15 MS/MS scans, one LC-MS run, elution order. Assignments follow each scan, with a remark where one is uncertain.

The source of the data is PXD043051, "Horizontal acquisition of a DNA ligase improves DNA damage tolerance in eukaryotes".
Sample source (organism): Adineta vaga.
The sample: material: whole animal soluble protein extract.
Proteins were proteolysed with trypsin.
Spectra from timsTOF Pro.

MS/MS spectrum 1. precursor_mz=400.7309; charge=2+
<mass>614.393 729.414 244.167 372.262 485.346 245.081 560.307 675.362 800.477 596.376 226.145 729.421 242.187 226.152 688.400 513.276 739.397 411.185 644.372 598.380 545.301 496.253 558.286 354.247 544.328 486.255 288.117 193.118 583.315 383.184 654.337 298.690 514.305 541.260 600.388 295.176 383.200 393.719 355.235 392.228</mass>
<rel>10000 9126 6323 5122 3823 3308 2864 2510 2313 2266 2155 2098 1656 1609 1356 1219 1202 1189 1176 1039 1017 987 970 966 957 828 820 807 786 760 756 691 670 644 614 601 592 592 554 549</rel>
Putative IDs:
1. ADELKPK - tentative, 50%
2. ADEIKPK - tentative, 50%
Leucine and isoleucine cannot be told apart here.
Fragment annotation (best match): LK internal = 242.187, y2 = 244.167, a3 = 288.117, y5-H2O^2 = 298.690, y3-NH3 = 355.235, y3 = 372.262, b4-H2O = 411.185, y4 = 485.346, DELK internal = 486.255, y5-H2O = 596.376, y5 = 614.393, b6 = 654.337, y6 = 729.414

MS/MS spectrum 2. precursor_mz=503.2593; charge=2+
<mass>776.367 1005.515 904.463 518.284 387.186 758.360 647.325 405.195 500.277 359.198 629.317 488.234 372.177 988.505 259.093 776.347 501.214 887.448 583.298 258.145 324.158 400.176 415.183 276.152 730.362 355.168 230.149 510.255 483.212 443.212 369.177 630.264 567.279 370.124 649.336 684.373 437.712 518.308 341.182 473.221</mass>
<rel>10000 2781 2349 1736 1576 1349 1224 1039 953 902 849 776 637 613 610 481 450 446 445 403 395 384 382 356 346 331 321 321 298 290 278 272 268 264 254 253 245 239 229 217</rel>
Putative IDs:
1. TKEELEEK - good, 95%
Chemical formula: C42H72N10O18
Fragment annotation: b2 = 230.149, y2-H2O = 258.145, EE internal = 259.093, y2 = 276.152, b3-H2O = 341.182, b3 = 359.198, EEL internal = 372.177, y3-H2O = 387.186, y3 = 405.195, b4 = 488.234, y4-H2O = 500.277, y4 = 518.284, b5-H2O = 583.298, y5-H2O = 629.317, y5 = 647.325, b6 = 730.362, y6-H2O = 758.360, y6 = 776.367, y7-NH3 = 887.448, y7 = 904.463, precursor = 1005.515

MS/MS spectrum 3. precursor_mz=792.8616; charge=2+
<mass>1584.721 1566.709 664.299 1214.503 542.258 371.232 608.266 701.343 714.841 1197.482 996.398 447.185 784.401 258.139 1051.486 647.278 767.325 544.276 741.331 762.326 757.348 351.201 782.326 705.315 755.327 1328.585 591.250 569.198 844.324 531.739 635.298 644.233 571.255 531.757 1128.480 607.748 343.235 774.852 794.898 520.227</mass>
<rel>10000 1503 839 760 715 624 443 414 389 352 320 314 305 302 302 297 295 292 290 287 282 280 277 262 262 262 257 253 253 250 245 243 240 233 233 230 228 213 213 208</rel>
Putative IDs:
1. GPYESGSGHSSGLGHR - tentative, 55%
Fragment annotation: b4 = 447.185, b6 = 591.250, y11 = 1051.486, precursor = 1584.721

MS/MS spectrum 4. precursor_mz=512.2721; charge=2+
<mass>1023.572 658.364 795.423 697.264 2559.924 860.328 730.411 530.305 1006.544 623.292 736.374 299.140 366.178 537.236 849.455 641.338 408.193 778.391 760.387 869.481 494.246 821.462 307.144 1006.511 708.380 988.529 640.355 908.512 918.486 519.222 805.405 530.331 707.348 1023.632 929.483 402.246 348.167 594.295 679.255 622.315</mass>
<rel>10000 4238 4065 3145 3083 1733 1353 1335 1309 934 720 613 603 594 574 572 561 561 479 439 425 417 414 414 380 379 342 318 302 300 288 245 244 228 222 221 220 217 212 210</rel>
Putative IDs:
1. DIHQQNIR - fair, 75%
Fragment annotation: b3-H2O = 348.167, b3 = 366.178, y3 = 402.246, y4 = 530.305, y5-NH3 = 641.338, y5 = 658.364, y6-NH3 = 778.391, y6 = 795.423, y7 = 908.512
Likely also present: HRAEEIIR, charge 2, m/z 512.29; its peaks: b4 = 494.246, y4 = 530.331, b5 = 623.292, y6 = 730.411, b6 = 736.374, b7 = 849.455

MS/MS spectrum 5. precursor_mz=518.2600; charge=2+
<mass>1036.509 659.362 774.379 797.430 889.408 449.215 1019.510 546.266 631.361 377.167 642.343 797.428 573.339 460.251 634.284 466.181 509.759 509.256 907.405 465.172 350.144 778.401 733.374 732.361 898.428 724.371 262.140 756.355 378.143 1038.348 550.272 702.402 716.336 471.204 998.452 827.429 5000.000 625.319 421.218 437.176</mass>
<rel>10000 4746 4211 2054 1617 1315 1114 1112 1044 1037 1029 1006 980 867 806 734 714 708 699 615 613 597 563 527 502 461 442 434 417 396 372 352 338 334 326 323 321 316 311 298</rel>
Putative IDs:
1. RYEPIDDK - good, 95%
Chemical formula: C45H70N12O16
Fragment annotation: y2 = 262.140, y3 = 377.167, a3 = 421.218, b3 = 449.215, precursor-H2O^2 = 509.256, precursor-H2O^2 M+1 = 509.759, b4 = 546.266, b6 = 774.379, b7 = 889.408

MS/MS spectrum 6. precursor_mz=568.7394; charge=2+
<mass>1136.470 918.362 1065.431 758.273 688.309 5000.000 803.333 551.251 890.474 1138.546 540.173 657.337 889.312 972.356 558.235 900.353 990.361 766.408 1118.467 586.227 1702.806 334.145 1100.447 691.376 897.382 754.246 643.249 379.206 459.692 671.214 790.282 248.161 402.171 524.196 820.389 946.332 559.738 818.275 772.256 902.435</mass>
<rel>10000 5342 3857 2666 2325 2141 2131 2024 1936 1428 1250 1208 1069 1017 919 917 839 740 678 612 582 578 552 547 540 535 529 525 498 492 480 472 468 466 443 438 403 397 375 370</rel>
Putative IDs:
1. AFDDHADMSK - firm, 99%
Chemical formula: C47H69N13O18S | Protein match: PRISE-like Rossmann-fold domain-containing protein (XAT740_LOCUS24307, A0A814XLZ3)
Fragment annotation: y7^2 = 402.171, y5 = 551.251, a5 = 558.235, precursor-H2O^2 = 559.738, b5 = 586.227, y6 = 688.309, y7 = 803.333, y8-H2O = 900.353, y8 = 918.362, b9-H2O = 972.356, b9 = 990.361, y9 = 1065.431, precursor = 1136.470

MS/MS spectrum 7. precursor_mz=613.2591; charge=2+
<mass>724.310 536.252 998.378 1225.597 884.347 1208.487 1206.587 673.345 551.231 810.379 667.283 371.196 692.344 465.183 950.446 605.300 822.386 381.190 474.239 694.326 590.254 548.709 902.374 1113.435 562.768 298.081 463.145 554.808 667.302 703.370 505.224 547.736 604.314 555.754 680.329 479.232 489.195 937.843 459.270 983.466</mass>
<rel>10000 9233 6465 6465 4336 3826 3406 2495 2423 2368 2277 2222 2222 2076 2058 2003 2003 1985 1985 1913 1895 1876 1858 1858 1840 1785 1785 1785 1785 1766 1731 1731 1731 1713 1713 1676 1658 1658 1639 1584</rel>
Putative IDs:
1. LNNC[Carbamidomethyl]GMGSMGGK - firm, 98%
Chemical formula: C46H80N16O17S3
Fragment annotation: NC[Carbamidomethyl]GM internal = 463.145, y5 = 479.232, y6 = 536.252, y7 = 667.283, y8 = 724.310, y9 = 884.347, y10 = 998.378

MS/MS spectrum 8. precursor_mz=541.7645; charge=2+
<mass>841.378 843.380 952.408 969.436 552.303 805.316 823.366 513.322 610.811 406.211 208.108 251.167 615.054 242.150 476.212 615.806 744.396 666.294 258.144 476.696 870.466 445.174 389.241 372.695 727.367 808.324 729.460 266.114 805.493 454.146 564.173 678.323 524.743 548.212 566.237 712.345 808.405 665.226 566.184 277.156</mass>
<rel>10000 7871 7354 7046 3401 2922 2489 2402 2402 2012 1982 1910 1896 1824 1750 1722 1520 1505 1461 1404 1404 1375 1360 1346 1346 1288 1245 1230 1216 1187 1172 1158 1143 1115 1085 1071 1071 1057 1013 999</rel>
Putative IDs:
1. LQEC[Carbamidomethyl]YIEK - good, 90%
Chemical formula: C47H75N11O16S
Fragment annotation: b2 = 242.150, y2-H2O = 258.144, YI internal = 277.156, y3 = 389.241, y7-H2O^2 = 476.212, y4 = 552.303, y6-H2O = 823.366, y6 = 841.378, y7-NH3 = 952.408, y7 = 969.436

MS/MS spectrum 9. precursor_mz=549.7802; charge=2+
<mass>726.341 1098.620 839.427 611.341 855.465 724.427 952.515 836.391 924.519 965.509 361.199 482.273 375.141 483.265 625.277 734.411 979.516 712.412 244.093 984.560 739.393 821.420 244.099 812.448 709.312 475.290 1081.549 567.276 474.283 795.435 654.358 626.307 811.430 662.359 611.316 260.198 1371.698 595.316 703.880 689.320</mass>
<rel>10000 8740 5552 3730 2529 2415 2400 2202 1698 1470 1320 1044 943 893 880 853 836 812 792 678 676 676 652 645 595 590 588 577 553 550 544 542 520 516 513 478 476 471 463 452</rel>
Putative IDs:
1. DQMIHIWR - good, 90%
Chemical formula: C49H75N15O12S
Fragment annotation: b2 = 244.093, y2 = 361.199, y3 = 474.283, y4 = 611.341, b5 = 625.277, y5 = 724.427, y6 = 855.465

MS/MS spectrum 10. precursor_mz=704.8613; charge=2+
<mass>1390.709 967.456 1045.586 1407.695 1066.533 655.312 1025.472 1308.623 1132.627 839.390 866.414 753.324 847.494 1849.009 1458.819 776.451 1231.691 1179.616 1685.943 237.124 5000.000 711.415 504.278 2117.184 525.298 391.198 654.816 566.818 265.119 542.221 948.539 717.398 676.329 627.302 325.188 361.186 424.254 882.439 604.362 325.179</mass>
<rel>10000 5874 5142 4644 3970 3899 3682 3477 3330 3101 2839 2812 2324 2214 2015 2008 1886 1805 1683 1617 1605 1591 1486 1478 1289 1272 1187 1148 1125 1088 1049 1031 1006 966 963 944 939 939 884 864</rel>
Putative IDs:
1. QTIVTLC[Carbamidomethyl]DSIMK - good, 90%
Chemical formula: C59H105N15O20S2 | Protein match: NOC3-like protein (B2ZF82)
Fragment annotation: b3-H2O = 325.188, b4-H2O = 424.254, b5-H2O = 525.298, y6 = 753.324, y7 = 866.414, y8 = 967.456, y9 = 1066.533, y10 = 1179.616
Likely also present: TYYNILNVSPTATASEIKK, charge 3, m/z 705.05; its peaks: b2 = 265.119, b5 = 655.312, y7 = 776.451, y8 = 847.494, b7 = 882.439, y9 = 948.539, y10 = 1045.586, y11 = 1132.627, y12 = 1231.691, y14 = 1458.819, y16 = 1685.943, y17 = 1849.009

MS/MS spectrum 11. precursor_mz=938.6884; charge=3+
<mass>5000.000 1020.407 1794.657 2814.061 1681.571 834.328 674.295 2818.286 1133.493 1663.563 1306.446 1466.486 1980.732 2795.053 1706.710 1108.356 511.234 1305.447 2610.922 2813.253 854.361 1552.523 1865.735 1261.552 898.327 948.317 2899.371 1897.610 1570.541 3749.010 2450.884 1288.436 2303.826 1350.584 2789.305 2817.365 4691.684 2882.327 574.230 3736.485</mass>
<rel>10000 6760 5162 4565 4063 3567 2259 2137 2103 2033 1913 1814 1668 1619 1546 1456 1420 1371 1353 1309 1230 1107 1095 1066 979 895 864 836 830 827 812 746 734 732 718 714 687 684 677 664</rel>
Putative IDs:
1. DDSC[Carbamidomethyl]THMTC[Carbamidomethyl]PTC[Carbamidomethyl]SQIWC[Carbamidomethyl]YFC[Carbamidomethyl]GK - fair, 70%
2. DDAC[Carbamidomethyl]THM[Oxidation]TC[Carbamidomethyl]PTC[Carbamidomethyl]SQIWC[Carbamidomethyl]YFC[Carbamidomethyl]GK - speculative, 25%
The evidence is split between these peptides.
Fragment annotation (best match): y4 = 511.234, PTC[Carbamidomethyl]SQ internal = 574.230, y5 = 674.295, y6 = 834.328, b8 = 948.317, y7 = 1020.407, b9 = 1108.356, y8 = 1133.493, y9 = 1261.552, b11-H2O = 1288.436, b11 = 1306.446, b12 = 1466.486, b14-H2O = 1663.563, b14 = 1681.571, y13 = 1706.710, b15 = 1794.657, b16 = 1980.732, b18 = 2303.826, b19 = 2450.884, b20 = 2610.922, precursor = 2814.061

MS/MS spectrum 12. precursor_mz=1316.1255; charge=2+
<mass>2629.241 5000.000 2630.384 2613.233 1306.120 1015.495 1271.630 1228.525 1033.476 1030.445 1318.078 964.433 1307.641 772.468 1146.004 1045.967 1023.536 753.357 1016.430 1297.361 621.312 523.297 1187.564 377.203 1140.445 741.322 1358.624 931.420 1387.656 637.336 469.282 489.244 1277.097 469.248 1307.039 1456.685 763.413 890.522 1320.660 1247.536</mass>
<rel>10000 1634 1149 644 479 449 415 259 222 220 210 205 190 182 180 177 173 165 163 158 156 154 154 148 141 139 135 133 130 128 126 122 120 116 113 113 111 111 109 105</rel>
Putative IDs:
1. QQVLADMDESQIGALPEDMANEAR - tentative, 60%
Fragment annotation: b4 = 469.282, y4 = 489.244, b5-NH3 = 523.297, b6-H2O = 637.336, b9 = 1030.445, b11-NH3 = 1228.525, b12 = 1358.624

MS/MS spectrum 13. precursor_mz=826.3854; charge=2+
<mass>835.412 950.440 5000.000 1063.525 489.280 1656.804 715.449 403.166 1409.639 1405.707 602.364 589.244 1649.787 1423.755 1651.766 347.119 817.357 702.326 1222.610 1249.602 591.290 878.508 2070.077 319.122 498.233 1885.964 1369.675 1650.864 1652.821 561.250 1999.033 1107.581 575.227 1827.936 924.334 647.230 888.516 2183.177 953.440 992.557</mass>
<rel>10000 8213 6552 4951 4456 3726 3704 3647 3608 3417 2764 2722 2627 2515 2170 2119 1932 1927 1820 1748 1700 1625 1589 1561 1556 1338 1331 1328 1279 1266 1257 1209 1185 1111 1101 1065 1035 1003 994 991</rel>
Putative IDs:
1. LEC[Carbamidomethyl]WIDPFSMTPR - fair, 70%
2. LEC[Carbamidomethyl]WIDPFAM[Oxidation]TPR - speculative, 25%
The evidence is split between these peptides.
Fragment annotation (best match): C[Carbamidomethyl]W-CO internal = 319.122, C[Carbamidomethyl]W internal = 347.119, b3 = 403.166, a4 = 561.250, C[Carbamidomethyl]WID internal = 575.227, b4 = 589.244, y5 = 591.290, b5 = 702.326, b6 = 817.357, y7 = 835.412, y8 = 950.440, y9 = 1063.525, y10 = 1249.602, y11 = 1409.639, precursor = 1651.766

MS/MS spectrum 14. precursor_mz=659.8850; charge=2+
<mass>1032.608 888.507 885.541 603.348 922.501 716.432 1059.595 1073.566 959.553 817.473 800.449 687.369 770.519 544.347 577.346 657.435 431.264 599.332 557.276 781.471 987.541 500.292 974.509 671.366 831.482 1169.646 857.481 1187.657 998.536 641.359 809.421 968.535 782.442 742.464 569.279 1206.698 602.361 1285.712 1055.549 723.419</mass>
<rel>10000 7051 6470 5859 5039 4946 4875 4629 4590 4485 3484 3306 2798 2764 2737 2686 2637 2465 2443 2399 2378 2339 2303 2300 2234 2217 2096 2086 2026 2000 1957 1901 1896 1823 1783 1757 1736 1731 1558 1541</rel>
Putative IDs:
1. FLVAATLSDIIR - fair, 80%
Fragment annotation: b4 = 431.264, y11-H2O^2 = 577.346, b6 = 603.348, b7 = 716.432, y7-NH3 = 800.449, y7 = 817.473, y8 = 888.507, y9 = 959.553

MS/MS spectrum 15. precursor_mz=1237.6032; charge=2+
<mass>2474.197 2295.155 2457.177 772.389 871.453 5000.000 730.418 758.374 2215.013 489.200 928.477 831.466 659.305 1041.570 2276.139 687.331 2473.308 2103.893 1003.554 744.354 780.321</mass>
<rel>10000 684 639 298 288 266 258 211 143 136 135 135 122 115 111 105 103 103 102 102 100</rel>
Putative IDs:
1. ELNEYMQAAMESYKDLANIIK - tentative, 60%
Fragment annotation: b6 = 780.321, b19 = 2215.013, precursor = 2474.197